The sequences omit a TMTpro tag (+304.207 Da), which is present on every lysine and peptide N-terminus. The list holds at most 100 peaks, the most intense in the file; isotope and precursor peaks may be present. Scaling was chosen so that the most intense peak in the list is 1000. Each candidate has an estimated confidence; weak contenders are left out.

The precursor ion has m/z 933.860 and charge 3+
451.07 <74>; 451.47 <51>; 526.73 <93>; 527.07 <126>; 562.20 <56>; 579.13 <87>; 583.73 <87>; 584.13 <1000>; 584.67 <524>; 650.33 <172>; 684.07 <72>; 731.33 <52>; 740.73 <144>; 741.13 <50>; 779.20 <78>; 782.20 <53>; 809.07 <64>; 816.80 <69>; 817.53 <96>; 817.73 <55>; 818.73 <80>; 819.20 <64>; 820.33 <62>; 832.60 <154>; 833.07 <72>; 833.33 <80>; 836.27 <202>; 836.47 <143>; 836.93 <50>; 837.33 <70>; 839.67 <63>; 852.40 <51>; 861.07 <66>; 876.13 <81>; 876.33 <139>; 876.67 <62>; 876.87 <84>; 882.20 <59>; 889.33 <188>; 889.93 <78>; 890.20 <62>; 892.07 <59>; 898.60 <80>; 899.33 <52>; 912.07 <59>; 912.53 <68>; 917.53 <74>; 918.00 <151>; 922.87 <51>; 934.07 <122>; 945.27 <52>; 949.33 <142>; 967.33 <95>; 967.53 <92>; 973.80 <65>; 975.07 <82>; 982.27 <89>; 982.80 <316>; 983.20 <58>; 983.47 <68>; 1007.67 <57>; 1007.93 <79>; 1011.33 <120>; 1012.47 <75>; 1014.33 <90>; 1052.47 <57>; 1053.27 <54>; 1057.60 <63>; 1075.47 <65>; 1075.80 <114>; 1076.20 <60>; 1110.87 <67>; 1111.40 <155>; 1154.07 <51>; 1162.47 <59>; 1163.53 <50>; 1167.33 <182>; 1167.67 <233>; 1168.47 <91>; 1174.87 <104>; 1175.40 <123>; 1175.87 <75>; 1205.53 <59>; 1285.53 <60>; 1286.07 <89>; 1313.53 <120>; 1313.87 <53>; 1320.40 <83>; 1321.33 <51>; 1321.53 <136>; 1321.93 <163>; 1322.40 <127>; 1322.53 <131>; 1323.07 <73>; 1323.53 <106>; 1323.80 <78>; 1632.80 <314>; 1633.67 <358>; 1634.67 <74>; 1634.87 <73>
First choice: SLKDDPSQSANVLGEAQK
Est. probability: 0.99
Also possible: none
Modifications: only the fixed ones | Molecular formula: C102[13C]21H206N26[15N]6O40 | Calculated monoisotopic mass: 2798.5596 Da | Share of listed intensity explained: 37% | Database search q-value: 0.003 | Source protein: Immunoglobulin G-binding protein A (spa, P38507)
Fragment annotation:
527.07,b4++
579.13,y2
584.13,b5++
650.33,y3
740.73,b8++
816.80,y13++
836.27,y5
876.33,b11++
949.33,y6
982.80,b13++
1011.33,b14++
1052.47,b4
1075.80,b15++
1111.40,b16++
1162.47,y8
1163.53,y8 13C
1167.67,b5
1175.40,b17++
1632.80,y13
1633.67,y13 13C

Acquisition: Origin (species): Homo sapiens. Experimental condition: material: pluripotent stem cell chromatin; extract: anti-PCGF3+5 chromatin immunoprecipitation (RIME). Digested with trypsin. The instrument was Orbitrap Fusion Lumos, and the fragmentation method was CID. MS2 resolution: low (0.5 m/z tolerance).